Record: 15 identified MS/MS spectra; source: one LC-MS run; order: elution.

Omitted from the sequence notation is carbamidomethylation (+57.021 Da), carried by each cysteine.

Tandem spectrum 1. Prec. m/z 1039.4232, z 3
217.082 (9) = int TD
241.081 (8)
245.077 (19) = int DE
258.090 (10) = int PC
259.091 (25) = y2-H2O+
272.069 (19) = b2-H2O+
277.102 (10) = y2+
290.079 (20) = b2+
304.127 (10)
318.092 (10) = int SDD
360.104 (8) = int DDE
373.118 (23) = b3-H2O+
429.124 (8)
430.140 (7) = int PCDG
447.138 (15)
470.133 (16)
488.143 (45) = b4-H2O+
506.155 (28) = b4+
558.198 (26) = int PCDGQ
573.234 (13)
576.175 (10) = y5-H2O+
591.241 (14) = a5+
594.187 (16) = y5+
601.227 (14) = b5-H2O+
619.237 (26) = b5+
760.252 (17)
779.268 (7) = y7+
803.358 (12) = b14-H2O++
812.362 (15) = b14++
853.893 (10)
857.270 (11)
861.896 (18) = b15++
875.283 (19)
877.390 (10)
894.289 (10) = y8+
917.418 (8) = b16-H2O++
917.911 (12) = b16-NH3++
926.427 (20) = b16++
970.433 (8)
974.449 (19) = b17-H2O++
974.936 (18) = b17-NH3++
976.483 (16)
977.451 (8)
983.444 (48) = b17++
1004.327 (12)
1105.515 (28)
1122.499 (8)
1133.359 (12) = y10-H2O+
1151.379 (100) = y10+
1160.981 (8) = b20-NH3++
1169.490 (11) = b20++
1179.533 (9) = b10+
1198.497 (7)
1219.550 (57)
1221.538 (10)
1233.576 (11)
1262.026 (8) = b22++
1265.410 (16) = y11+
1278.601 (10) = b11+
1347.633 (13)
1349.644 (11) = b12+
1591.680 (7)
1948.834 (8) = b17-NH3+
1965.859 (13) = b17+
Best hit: ECTDIKPPTHVACNVENPCDGQSDDEE
Certainty: 99%
Mods: only the fixed ones | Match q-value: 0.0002 | Protein: Peptidase M12B domain-containing protein (PMEA_00020468, A0AAU9XD30)

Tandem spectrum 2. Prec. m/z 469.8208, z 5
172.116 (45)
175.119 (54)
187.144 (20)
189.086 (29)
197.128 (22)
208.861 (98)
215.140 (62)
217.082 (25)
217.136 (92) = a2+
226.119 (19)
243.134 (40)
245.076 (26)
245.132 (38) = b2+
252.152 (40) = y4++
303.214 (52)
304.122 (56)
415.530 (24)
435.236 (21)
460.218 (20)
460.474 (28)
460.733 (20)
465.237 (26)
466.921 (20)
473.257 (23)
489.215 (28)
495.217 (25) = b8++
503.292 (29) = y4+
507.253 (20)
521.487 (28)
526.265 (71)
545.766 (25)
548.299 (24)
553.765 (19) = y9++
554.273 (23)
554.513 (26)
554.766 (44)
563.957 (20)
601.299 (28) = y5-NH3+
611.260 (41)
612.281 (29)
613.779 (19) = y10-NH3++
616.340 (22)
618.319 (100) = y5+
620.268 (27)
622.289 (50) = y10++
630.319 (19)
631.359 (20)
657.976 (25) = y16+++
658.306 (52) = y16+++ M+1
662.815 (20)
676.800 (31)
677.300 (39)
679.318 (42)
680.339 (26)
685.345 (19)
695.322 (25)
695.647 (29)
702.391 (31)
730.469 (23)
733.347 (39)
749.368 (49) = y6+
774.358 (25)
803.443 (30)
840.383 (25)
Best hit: MLEDEKNEIHDELMDNNKK
Certainty: 90%
Mods: none | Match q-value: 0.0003 | Protein: Uncharacterized protein (pdam_00001018, A0A3M6T619)

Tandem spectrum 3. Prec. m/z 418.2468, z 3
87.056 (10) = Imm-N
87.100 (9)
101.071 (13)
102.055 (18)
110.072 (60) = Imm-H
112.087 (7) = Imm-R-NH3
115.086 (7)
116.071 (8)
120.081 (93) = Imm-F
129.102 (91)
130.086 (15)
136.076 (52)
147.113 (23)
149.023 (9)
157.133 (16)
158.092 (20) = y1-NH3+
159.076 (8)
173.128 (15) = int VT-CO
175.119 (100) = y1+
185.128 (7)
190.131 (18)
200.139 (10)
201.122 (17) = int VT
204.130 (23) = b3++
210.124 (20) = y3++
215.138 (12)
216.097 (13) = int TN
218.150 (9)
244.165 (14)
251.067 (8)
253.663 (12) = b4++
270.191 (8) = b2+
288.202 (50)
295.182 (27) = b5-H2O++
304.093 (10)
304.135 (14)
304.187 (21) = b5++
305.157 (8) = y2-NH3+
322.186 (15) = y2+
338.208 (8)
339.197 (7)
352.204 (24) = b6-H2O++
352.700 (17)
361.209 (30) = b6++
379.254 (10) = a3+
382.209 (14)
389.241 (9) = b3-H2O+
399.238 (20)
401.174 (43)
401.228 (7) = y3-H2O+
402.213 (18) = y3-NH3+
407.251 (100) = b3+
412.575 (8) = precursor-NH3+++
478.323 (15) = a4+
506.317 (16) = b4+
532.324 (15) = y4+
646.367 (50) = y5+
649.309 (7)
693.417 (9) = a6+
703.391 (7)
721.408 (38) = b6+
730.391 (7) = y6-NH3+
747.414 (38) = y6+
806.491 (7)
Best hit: RLHVTNIPFR
Certainty: 99%
Mods: none | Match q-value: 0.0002

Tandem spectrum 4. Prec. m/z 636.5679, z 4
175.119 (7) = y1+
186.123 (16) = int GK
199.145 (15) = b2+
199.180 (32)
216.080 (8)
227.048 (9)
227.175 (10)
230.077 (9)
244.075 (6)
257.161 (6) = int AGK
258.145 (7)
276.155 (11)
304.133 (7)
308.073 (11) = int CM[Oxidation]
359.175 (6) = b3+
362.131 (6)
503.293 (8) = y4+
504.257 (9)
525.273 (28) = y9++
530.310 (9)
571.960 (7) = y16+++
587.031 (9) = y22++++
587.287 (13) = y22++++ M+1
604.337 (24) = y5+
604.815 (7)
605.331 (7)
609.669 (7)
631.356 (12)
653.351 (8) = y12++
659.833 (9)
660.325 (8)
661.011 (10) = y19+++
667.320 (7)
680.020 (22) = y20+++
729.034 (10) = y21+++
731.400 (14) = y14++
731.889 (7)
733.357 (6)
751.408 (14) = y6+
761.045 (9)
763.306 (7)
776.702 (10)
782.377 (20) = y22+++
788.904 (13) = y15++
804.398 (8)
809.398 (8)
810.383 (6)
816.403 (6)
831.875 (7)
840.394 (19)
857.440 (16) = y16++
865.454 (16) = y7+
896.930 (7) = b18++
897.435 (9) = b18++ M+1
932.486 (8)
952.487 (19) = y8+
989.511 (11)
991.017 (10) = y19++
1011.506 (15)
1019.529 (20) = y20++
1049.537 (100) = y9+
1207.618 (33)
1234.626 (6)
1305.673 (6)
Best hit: VVCM[Oxidation]GPGLHDGVAGKPSNFTINTR
Certainty: 99%
Mods: oxidation on M4 | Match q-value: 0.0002

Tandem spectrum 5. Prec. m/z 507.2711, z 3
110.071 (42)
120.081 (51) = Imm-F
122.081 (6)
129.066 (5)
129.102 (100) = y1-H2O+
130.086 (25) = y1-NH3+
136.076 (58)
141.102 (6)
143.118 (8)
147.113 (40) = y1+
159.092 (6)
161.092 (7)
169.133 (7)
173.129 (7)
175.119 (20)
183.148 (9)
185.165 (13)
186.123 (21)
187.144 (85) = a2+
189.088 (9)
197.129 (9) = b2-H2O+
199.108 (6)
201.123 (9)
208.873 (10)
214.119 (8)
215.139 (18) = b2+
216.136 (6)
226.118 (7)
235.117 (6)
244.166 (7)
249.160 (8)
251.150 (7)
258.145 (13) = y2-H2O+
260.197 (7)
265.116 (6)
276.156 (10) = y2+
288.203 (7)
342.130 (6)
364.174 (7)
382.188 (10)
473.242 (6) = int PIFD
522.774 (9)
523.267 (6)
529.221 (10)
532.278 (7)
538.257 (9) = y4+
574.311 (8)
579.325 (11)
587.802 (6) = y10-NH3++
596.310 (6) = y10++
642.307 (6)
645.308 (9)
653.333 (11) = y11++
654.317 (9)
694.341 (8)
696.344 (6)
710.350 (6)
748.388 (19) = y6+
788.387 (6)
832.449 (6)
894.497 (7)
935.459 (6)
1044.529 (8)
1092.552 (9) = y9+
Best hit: TINVESKPIFDEK
Certainty: 99%
Mods: none | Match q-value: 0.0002

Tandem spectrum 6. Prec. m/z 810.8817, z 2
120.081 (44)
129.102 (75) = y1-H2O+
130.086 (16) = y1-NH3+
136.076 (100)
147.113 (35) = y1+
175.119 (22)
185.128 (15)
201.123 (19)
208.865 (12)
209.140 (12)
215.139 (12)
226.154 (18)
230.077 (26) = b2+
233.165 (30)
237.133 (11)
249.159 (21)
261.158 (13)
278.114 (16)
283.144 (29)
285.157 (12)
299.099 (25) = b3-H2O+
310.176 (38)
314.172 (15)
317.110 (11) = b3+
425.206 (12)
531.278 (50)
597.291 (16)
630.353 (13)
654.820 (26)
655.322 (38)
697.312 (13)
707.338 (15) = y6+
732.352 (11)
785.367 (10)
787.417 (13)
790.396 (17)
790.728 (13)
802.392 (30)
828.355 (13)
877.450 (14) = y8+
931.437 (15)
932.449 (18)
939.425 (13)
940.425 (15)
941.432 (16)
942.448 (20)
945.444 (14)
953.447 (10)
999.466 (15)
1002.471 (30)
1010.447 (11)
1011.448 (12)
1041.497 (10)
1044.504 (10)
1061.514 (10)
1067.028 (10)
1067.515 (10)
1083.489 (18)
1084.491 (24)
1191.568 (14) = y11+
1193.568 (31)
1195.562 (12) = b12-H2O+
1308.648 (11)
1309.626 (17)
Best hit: NDSINAEGLGELNM[Oxidation]K
Certainty: 90%
Mods: oxidation on M14 | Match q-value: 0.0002

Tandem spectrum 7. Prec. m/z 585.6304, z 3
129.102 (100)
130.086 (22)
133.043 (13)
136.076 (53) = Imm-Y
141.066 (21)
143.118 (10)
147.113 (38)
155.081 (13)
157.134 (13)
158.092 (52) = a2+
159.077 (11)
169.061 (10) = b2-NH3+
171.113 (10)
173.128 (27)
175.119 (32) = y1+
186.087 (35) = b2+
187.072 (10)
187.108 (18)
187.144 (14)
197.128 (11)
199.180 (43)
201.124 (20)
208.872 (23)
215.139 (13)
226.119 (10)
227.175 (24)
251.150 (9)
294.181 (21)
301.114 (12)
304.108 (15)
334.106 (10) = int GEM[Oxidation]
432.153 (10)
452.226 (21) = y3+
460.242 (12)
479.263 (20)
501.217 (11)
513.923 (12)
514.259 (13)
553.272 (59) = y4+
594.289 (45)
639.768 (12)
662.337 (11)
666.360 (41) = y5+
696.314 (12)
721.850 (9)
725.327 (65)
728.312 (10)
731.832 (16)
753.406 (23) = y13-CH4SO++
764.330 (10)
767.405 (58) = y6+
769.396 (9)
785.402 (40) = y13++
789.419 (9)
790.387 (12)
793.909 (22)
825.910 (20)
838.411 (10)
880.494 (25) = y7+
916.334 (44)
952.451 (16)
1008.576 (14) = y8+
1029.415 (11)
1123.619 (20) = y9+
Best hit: NAGEM[Oxidation]IDKLTLTYNR
Certainty: 99%
Mods: oxidation on M5 | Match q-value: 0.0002
Likely also present: FGNHGCEGGLMDNAFK [z=3] - y1+ (147.113); y2+ (294.181); y4+ (479.263); y5+ (594.289); y6+ (725.327); y7+ (838.411); b9+ (916.334); y9+ (952.451)

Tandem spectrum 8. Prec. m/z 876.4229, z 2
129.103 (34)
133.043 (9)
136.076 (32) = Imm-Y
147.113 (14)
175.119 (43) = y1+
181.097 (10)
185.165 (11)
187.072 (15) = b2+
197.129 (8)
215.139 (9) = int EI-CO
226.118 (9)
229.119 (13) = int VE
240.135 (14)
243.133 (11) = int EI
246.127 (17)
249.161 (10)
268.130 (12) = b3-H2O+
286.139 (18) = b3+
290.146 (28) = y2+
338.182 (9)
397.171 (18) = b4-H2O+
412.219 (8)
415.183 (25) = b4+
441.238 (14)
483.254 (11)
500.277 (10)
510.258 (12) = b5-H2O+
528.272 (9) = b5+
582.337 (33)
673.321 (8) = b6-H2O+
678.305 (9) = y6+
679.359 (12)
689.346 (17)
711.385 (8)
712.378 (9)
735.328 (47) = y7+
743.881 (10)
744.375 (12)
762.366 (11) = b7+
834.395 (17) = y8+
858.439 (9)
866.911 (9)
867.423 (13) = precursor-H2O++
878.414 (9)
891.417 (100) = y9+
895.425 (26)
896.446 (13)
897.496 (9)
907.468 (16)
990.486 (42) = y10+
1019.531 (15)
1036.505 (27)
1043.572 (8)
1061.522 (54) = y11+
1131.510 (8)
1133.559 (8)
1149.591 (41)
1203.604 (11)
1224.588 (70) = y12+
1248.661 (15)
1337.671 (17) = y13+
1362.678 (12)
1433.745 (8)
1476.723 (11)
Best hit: EGVEIYAVGVGSSVDDR
Certainty: 99%
Mods: none | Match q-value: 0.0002 | Protein: Uncharacterized protein (pdam_00011689, A0A3M6URF6)

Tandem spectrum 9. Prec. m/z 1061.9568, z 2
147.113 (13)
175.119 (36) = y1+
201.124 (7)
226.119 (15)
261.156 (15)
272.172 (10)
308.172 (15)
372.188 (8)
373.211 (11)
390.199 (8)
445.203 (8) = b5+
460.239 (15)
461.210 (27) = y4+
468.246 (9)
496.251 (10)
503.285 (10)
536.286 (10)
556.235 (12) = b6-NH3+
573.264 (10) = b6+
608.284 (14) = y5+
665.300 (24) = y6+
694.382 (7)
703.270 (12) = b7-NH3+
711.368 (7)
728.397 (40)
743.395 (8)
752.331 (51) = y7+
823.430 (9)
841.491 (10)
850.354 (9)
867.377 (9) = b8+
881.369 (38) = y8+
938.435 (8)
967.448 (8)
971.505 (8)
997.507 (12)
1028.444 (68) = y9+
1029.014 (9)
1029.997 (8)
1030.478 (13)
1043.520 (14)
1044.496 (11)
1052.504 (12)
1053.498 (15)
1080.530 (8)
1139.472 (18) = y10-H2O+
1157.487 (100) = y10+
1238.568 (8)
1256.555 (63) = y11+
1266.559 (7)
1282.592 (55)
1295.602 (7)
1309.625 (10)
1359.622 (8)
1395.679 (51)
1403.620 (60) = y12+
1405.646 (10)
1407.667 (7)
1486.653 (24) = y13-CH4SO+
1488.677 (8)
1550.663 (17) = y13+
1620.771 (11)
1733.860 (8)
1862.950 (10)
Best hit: VSSGNQM[Oxidation]FVEFESGFGNDR
Certainty: 99%
Mods: oxidation on M7 | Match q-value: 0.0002 | Protein: CUB domain-containing protein (PMEA_00011889, A0AAU9WTD2)

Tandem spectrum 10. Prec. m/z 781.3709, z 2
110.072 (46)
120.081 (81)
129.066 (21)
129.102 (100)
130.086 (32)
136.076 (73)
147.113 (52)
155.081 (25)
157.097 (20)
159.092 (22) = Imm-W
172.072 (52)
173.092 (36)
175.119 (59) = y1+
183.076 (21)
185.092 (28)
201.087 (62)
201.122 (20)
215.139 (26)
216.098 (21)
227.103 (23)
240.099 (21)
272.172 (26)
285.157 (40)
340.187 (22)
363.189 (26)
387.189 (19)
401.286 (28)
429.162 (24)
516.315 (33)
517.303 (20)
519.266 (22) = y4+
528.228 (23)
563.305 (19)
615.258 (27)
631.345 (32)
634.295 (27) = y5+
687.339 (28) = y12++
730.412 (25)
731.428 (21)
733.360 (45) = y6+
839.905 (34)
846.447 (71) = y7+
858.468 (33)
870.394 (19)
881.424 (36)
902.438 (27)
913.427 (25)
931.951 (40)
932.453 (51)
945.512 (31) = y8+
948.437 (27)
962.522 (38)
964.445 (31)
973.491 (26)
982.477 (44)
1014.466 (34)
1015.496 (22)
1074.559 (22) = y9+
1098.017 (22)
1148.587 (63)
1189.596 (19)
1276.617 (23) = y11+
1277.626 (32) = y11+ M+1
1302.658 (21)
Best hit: TSPSDEVIVDAWSR
Certainty: 90%
Mods: none | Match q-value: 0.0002

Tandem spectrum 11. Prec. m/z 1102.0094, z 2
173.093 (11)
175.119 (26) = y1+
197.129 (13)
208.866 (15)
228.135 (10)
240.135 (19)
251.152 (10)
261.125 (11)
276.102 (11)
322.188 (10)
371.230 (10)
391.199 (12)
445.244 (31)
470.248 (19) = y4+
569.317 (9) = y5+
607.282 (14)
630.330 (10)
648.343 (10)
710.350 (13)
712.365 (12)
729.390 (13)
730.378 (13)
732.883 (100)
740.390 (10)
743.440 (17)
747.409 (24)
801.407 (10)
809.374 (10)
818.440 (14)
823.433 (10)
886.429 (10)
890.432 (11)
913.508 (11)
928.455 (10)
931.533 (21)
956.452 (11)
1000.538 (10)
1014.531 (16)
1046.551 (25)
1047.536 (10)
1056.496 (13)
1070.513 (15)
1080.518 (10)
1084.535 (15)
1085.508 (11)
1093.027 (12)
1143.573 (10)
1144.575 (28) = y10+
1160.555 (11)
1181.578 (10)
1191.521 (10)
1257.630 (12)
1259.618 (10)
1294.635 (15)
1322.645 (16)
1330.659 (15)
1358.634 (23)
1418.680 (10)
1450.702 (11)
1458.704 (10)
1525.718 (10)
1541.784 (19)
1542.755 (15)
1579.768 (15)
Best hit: EGYTFM[Oxidation]QSVGEEFLVHGTR
Certainty: 90%
Mods: oxidation on M6 | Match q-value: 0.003 | Protein: SAP domain-containing protein (pdam_00020638, A0A3M6UY15)

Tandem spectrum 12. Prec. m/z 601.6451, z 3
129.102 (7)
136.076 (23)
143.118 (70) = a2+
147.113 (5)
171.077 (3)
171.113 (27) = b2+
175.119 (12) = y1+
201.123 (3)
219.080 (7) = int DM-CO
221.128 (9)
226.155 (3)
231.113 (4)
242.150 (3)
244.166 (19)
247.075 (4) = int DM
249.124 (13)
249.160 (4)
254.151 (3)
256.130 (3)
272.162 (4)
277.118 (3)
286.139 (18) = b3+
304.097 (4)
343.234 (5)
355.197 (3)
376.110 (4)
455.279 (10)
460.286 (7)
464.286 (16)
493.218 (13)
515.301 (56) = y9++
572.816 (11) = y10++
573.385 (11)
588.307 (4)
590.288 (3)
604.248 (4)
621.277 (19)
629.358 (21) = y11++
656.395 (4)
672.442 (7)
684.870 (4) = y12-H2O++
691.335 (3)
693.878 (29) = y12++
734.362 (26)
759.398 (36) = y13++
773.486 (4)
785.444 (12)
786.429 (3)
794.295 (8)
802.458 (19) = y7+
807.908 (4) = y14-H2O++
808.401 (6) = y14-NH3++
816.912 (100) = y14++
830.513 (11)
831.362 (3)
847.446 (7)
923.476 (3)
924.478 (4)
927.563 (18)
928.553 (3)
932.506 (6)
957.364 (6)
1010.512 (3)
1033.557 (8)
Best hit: AVDMELDARPFLGNVR
Certainty: 99%
Mods: none | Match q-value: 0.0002
Likely also present: GITFEDVVVPK [z=2] - y1+ (147.113); y2+ (244.166); b3+ (272.162); y3+ (343.234); y6+ (656.395); y7+ (785.444); y8+ (932.506); y9+ (1033.557)

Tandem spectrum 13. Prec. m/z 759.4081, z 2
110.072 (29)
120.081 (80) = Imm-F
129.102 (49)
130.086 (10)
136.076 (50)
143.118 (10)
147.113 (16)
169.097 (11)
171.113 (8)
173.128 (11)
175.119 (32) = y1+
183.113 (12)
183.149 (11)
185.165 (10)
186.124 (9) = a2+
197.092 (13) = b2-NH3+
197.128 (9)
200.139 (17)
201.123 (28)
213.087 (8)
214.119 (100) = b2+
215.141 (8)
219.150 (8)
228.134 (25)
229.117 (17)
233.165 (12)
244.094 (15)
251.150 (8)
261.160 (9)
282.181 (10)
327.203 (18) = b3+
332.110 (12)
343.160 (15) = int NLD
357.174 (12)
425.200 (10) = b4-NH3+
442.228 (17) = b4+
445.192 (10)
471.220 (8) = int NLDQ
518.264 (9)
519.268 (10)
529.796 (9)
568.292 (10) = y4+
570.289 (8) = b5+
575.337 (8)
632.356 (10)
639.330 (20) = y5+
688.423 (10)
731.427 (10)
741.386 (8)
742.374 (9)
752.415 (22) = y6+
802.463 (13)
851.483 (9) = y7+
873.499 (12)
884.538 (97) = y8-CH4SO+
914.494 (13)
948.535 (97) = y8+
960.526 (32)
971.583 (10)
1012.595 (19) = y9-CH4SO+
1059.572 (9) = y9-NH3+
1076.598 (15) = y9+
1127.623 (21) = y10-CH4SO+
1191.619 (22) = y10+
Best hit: VNLDQPVLAM[Oxidation]FVR
Certainty: 99%
Mods: oxidation on M10 | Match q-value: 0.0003 | Protein: F5/8 type C domain-containing protein (pdam_00001591, A0A3M6U591)

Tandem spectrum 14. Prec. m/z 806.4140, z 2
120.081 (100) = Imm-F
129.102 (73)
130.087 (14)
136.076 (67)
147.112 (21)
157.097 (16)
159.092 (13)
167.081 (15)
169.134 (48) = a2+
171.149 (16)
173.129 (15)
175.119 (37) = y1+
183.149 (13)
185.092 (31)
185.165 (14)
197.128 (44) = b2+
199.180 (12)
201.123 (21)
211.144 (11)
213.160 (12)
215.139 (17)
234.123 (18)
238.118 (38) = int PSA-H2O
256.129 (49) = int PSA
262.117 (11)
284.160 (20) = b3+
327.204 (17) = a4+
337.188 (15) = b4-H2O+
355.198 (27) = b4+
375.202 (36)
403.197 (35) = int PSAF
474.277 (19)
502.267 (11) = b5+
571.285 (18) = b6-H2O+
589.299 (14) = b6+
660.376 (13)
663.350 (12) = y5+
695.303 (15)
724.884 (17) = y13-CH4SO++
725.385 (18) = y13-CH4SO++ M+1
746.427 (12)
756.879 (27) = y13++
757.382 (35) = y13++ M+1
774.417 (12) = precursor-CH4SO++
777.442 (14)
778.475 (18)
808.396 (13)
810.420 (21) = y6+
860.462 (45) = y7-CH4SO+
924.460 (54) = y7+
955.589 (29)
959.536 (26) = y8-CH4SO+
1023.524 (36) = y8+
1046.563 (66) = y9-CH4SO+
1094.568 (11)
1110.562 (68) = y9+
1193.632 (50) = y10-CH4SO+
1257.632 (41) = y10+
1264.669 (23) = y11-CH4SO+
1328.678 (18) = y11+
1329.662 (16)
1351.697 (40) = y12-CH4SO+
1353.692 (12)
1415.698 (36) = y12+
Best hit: VPSAFSVNFEM[Oxidation]VLR
Certainty: 99%
Mods: oxidation on M11 | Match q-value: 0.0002 | Protein: LolA-like domain-containing protein (pdam_00001111, A0A3M6V2C9)

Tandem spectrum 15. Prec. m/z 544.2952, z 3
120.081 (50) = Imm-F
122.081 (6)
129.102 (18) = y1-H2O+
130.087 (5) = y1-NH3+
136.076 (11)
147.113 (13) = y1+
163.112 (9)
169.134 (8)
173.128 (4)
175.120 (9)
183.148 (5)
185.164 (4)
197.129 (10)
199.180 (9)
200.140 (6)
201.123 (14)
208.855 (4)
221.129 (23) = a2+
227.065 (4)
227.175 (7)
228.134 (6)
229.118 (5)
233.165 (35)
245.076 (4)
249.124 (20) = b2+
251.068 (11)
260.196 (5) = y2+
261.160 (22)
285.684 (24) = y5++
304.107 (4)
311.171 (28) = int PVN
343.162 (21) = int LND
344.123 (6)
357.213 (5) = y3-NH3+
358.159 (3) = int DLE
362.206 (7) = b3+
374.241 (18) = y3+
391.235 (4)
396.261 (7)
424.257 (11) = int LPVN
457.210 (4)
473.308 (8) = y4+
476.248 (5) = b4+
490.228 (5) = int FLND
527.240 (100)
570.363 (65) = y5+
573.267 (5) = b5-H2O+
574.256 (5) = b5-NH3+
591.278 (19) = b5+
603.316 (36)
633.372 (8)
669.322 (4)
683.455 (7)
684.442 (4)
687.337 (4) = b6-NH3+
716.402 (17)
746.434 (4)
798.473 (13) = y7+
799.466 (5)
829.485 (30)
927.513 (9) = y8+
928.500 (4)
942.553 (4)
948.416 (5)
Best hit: TFLNDLEDLPVNIK
Certainty: 99%
Mods: none | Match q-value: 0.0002

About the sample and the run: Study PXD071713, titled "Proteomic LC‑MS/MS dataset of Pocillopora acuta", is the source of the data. The biological source of the sample is Pocillopora acuta. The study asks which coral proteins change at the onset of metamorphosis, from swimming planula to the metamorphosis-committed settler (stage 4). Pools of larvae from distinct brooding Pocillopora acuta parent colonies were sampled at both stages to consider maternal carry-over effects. Experimental condition: material: whole larvae (pool of 10); time: stage 4 settler. Proteolysis was carried out with trypsin. Spectra were acquired by HCD fragmentation; the instrument was Q Exactive HF.